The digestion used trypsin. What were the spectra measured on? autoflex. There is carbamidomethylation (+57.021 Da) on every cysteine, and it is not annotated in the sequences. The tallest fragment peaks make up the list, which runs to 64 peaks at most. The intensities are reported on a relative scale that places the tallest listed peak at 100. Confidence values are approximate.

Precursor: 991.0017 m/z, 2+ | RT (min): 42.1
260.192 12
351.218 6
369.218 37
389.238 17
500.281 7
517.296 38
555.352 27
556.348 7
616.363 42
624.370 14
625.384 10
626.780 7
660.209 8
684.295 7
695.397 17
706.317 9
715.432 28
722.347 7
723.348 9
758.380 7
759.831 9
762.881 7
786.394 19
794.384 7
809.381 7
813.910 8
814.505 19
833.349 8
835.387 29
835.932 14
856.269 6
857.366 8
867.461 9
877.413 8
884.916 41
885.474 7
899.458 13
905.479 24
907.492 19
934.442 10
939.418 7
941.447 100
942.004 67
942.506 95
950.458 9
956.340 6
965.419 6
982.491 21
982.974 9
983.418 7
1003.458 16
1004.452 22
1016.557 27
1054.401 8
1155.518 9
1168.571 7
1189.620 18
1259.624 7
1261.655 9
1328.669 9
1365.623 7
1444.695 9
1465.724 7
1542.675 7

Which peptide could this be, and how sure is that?
IVVKDS[Phospho]AGDSDVVVQELK (99%)

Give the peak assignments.
260.192  y2
389.238  y3
517.296  y4
555.352  b5
616.363  y5
624.370  b6-H3PO4
695.397  b7-H3PO4
715.432  y6
722.347  b6
786.394  y15-H3PO4 2+
814.505  y7
835.387  y15 2+
835.932  y16-H3PO4 2+
867.461  b9-H3PO4
884.916  y16 2+
885.474  y17-H3PO4 2+
934.442  y17 2+
942.004  prec-H3PO4 2+
942.506  prec-H3PO4 2+ 13C
965.419  b9
982.491  prec-NH3 2+
1016.557  y9
1168.571  b12-H3PO4
1259.624  y12
1328.669  y13-H3PO4
1365.623  b13

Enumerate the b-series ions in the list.
b5, b6, b9 and b13.